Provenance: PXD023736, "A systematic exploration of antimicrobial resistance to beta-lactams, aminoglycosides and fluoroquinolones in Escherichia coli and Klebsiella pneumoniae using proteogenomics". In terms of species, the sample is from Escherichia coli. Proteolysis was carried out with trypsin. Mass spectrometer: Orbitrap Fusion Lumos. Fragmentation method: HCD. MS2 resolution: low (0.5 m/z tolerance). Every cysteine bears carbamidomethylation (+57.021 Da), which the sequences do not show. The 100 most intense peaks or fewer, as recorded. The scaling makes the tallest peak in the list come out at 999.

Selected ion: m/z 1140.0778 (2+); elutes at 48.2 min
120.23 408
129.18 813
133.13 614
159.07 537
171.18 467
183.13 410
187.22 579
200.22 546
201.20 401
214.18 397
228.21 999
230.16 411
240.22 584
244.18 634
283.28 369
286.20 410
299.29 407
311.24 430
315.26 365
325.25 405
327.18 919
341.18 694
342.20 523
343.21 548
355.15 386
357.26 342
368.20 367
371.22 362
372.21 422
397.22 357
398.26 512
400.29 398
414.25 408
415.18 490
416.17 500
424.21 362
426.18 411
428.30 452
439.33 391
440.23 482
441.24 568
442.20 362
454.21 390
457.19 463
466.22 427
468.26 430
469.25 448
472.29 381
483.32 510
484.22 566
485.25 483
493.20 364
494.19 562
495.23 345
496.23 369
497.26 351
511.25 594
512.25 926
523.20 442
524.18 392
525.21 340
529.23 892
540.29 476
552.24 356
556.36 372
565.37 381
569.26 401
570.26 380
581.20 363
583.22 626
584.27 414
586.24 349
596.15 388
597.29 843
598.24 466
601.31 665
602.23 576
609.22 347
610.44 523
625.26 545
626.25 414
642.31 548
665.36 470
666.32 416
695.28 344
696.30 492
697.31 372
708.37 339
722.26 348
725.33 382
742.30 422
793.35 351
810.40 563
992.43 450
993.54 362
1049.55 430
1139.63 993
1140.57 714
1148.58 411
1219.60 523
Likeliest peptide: KVSISTTM[+15.9949]GAGVAVDQAGLSASVN [90%]
PTMs: oxidation on M8; Chemical formula: C94H163N27O36S; Error: -2.8 ppm; Intensity explained: 11%; From protein: Large ribosomal subunit protein uL1 (rplA, P0A7L2); Species: Escherichia coli; Residues the ladder does not order: K1-V2, S5-A10, V14-V23
Assigned peaks:
228.21 b2
133.13 y1
200.22 a2
1219.60 b13
428.30 b4
992.43 b10
1049.55 b11
1148.58 b12
315.26 b3
993.54 b10 M+1